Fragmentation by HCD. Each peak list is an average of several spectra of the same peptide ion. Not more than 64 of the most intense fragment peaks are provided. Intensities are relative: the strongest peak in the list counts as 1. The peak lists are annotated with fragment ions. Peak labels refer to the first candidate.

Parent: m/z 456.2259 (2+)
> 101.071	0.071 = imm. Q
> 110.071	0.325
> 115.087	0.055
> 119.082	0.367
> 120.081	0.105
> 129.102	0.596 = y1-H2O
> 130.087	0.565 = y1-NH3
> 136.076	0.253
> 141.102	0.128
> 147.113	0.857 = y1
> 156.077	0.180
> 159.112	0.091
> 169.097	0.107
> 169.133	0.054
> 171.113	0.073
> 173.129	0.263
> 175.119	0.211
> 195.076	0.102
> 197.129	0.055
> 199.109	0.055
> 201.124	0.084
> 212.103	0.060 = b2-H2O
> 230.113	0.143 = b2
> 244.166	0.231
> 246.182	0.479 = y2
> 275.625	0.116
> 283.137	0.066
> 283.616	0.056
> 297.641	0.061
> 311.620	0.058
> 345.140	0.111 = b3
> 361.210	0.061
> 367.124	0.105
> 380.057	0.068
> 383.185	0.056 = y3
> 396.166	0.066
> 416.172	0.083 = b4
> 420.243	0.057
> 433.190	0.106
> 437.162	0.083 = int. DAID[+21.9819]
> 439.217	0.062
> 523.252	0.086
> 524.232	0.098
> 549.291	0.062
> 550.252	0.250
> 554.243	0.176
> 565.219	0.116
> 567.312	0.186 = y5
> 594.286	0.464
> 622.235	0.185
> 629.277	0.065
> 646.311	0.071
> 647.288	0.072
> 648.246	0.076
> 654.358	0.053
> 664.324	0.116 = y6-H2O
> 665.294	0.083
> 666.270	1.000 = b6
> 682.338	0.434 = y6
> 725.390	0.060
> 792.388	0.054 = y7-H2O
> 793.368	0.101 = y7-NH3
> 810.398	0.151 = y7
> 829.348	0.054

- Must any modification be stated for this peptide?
  Yes, list a sodium ion in place of a proton on D6.

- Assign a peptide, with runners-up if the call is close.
  TQDAIDVK + a sodium ion in place of a proton (+21.982 Da) (site open) (0.99)

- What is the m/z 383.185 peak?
  m/z 383.185 is due to y3, that is, the last 3 residues (DVK), charge 1+.